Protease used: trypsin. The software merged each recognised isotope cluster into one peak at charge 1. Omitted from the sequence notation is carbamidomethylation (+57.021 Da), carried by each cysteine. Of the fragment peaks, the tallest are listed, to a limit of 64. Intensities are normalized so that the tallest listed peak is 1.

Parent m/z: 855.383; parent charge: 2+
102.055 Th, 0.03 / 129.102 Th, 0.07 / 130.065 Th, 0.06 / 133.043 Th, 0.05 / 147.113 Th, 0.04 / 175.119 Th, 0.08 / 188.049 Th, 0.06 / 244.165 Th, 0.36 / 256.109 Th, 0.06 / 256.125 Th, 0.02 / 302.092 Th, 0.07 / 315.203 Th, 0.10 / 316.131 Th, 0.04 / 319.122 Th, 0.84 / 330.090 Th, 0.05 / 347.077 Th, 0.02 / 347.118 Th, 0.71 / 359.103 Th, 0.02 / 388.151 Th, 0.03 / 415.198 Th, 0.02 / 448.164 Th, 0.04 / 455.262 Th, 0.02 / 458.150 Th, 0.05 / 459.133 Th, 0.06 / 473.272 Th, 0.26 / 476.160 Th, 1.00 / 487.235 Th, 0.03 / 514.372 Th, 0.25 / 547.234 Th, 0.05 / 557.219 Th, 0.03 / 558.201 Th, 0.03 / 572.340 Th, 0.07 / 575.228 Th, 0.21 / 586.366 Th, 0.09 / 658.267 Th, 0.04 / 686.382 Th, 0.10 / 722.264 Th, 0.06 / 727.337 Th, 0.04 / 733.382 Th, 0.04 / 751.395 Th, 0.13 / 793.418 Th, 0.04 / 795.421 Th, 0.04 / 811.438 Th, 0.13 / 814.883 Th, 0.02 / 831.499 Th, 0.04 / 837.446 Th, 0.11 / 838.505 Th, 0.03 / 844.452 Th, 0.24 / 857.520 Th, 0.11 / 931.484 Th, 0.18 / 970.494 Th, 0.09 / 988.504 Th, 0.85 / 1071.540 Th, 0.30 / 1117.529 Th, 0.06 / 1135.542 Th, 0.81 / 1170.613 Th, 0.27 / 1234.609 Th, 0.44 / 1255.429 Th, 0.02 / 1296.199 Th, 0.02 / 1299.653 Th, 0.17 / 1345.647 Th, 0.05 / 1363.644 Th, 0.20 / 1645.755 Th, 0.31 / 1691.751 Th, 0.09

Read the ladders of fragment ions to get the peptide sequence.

The precursor at m/z 855.383, charge 2+, has a neutral mass of 1708.751 Da.

Reading from the C-terminal end, the y series starts at water plus a proton (19.018):
y1 147.113: +128.095 = K
y2 244.165: +97.052 = P
y3 315.203: +71.038 = A
y5 473.272: +158.069 = a gap (could be A + S, or G + T, in either order)
y6 572.340: +99.068 = V
y7 686.382: +114.042 = N
y9 844.452: +158.070 = a gap (could be A + S, or G + T, in either order)
y10 931.484: +87.032 = S
y11 988.504: +57.020 = G
y12 1135.542: +147.038 = M(+15.99)
y13 1234.609: +99.067 = V
y14 1363.644: +129.035 = E
What remains between the final y ion and the whole peptide (MH+)? 346.11 = a gap (could be C(+57.02) + W, in either order)

Stepping through the b ions from the N-terminus, beginning from a proton (1.007):
b2 347.118: +346.111 = a gap (could be C(+57.02) + W, in either order)
b3 476.160: +129.042 = E
b4 575.228: +99.068 = V
b5 722.264: +147.036 = M(+15.99)

The steps fix <346.111>EVM[Oxidation]GS<158.070>NV<158.069>APK, where a mass stands for residues that they leave open.

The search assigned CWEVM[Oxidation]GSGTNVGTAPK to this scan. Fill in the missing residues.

346.111: C[Carbamidomethyl]W, 346.110 by calculation
158.070: GT, 158.069 by calculation
158.069: GT, 158.069 by calculation
The whole peptide comes to 1708.755 Da, against 1708.751 measured.

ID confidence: high
Fragment ions: imm(E) at 102.055, y1-H2O at 129.102, a1 at 133.043, y1 at 147.113, y2 at 244.165, y3 at 315.203, WE internal at 316.131, a2 at 319.122, b2 at 347.118, WEV internal at 415.198, a3 at 448.164, y5-H2O at 455.262, b3-H2O at 458.150, y5 at 473.272, b3 at 476.160, a4 at 547.234, b4-H2O at 557.219, y6 at 572.340, b4 at 575.228, b5-CH4SO at 658.267, y7 at 686.382, b5 at 722.264, y9 at 844.452, y10 at 931.484, y11-H2O at 970.494, y11 at 988.504, y12-CH4SO at 1071.540, y12-H2O at 1117.529, y12 at 1135.542, y13-CH4SO at 1170.613, y13 at 1234.609, y14-CH4SO at 1299.653, y14-H2O at 1345.647, y14 at 1363.644